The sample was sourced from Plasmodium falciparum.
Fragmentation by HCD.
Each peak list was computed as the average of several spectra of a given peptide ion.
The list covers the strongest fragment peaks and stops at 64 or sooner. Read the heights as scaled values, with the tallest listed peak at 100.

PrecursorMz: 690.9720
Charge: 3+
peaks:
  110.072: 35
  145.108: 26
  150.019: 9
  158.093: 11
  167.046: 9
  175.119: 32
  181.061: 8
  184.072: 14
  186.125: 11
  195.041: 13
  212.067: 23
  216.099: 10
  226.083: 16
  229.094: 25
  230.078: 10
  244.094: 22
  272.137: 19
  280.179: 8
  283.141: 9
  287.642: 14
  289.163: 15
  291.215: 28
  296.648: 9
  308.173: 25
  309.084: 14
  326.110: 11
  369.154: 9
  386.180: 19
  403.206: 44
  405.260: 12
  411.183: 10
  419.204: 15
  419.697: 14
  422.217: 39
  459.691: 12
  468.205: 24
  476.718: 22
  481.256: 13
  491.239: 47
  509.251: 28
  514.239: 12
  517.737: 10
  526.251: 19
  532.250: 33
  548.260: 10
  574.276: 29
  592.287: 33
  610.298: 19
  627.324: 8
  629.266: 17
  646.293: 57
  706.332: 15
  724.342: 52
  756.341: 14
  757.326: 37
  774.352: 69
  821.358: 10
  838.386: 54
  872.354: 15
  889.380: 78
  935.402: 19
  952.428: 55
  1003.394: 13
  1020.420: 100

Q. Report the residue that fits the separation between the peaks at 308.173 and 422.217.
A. With a residue mass of 114.043, asparagine (N) matches the gap of 114.044.

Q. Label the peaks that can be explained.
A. {"cleaved tag": 145.108, "y1-NH3": 158.093, "y1": 175.119, "int. TN": 216.099, "int. NN": 229.094, "int. DQ": 244.094, "y2-NH3": 272.137, "a1": 280.179, "y2": 289.163, "b1": 308.173, "y3-NH3": 386.180, "y3": 403.206, "b2": 422.217, "a3": 481.256, "b3-H2O": 491.239, "b3": 509.251, "y4-H2O": 514.239, "y4": 532.250, "b4-H2O": 592.287, "b4": 610.298, "y5-NH3": 629.266, "y5": 646.293, "b5-H2O": 706.332, "b5": 724.342, "y6-H2O": 756.341, "y6-NH3": 757.326, "y6": 774.352, "b6-NH3": 821.358, "b6": 838.386, "y7-NH3": 872.354, "y7": 889.380, "b7-NH3": 935.402, "b7": 952.428, "y8-NH3": 1003.394, "y8": 1020.420}

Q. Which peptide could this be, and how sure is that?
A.
1) (itraq4)-YNSTNNNVMDQNENNR	0.99

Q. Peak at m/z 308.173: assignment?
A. m/z 308.173 is assigned as b1, that is, the first residue (Y), charge 1+.

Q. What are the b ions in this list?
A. b1, b2, b3, b4, b5, b6 and b7.

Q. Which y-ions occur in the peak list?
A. y1, y2, y3, y4, y5, y6, y7 and y8.